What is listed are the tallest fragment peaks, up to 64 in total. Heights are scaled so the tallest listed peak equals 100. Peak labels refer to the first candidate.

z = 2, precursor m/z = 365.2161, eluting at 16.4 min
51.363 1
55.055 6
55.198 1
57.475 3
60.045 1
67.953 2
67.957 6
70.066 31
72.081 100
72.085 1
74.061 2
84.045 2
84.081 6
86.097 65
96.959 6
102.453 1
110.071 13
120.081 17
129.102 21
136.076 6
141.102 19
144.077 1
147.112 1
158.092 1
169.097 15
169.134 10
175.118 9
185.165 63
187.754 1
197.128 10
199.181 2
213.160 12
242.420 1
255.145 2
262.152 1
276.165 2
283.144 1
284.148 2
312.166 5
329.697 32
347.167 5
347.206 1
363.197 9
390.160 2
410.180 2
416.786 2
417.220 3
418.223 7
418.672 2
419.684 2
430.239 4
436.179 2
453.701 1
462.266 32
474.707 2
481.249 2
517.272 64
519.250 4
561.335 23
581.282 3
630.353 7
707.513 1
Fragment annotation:
imm. S: 60.045
imm. P: 70.066
imm. V: 72.081
imm. T: 74.061
a2: 141.102
y1-NH3: 158.092
b2: 169.097
internal PV-CO: 169.134
y1: 175.118
internal PV: 197.128
y2: 276.165
y6 2+: 329.697
y3: 363.197
y4: 462.266
y5: 561.335
Call: APVVSTR
Reliability: confident
Could also be: nothing close
Modifications: none
Formula: C31H56N10O10
Calculated monoisotopic mass: 728.4181 Da
Precursor mass error: -0.6 ppm
Share of listed intensity explained: 45%
Bond coverage: 6 of 6
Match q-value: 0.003
From protein: Keratin, type II cuticular Hb6 (KRT86, O43790)
Position in protein: 446-452
Species: Homo sapiens
Neutral mass: 728.418 Da
Order taken from the database: none

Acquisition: The biological source of the sample is Homo sapiens. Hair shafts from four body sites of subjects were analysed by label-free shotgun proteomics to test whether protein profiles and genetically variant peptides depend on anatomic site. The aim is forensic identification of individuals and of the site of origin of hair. Digested with trypsin. Instrument: Q Exactive; fragmentation: HCD.